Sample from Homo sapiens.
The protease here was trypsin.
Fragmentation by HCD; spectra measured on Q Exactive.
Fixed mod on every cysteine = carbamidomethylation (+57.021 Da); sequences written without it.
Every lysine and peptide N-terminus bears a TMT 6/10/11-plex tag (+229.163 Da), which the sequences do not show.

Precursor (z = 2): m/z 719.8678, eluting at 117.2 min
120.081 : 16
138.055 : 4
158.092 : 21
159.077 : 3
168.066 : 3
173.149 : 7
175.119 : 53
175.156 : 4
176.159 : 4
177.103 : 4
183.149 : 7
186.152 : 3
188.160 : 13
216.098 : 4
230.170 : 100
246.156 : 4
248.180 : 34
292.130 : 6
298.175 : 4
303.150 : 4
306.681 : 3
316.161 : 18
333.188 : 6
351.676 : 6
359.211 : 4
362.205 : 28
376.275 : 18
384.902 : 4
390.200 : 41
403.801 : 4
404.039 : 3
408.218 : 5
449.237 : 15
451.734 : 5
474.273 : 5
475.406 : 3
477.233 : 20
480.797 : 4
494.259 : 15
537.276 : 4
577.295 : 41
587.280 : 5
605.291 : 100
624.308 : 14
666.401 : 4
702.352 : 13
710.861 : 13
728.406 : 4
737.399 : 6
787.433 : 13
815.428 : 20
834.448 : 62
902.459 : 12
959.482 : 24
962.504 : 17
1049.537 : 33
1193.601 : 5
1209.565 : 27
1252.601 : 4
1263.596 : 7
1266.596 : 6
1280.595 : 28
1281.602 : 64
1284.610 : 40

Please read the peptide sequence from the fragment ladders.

The precursor ion (m/z 719.8678, charge 2+) has a neutral mass of 1437.721 Da.

y ladder, starting at 19.018 for water plus a proton, read from the C-terminus:
y1 175.119: +156.101 = R
y2 246.156: +71.037 = A
y3 333.188: +87.032 = S
y5 537.276: +204.088 = perhaps F + G (order unknown)
y6 624.308: +87.032 = S
y7 737.399: +113.091 = L/I
y8 834.448: +97.049 = P
y9 962.504: +128.056 = Q
y10 1049.537: +87.033 = S
Between the last y ion and the whole peptide (MH+): 389.19 = C(+57.02) with the terminal +229.16

The b ions, taken from the N-terminus, build up from a proton (1.007):
b1 390.200: +389.193 = C(+57.02) with the terminal +229.16
b2 477.233: +87.033 = S
b3 605.291: +128.058 = Q
b4 702.352: +97.061 = P
b5 815.428: +113.076 = L/I
b6 902.459: +87.031 = S
b7 959.482: +57.023 = G

Joining the ladders at b 959.482 and y 333.188: 147.07 = F

The match is CSQPLSGFSAR (calculated mass 1437.724 Da). The mass differences alone cannot distinguish L from I.

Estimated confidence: almost certain
Annotation:
ion	m/z
tag ion	230.17
b3	605.29
y8	834.45
y1	175.12
b1	390.20
a3	577.30
y10	1049.54
a1	362.21
b7	959.48
y1-NH3	158.09
b5	815.43
b2	477.23
y3-NH3	316.16
y9	962.50
imm. F	120.08
a2	449.24
y6	624.31
prec-H2O 2+	710.86
b4	702.35
a5	787.43
b6	902.46
y7	737.40
y3	333.19
int(SGF)	292.13
b3-H2O	587.28
y2	246.16
y5	537.28
int(SQ)	216.10
int(PLS)	298.18
int(SA)	159.08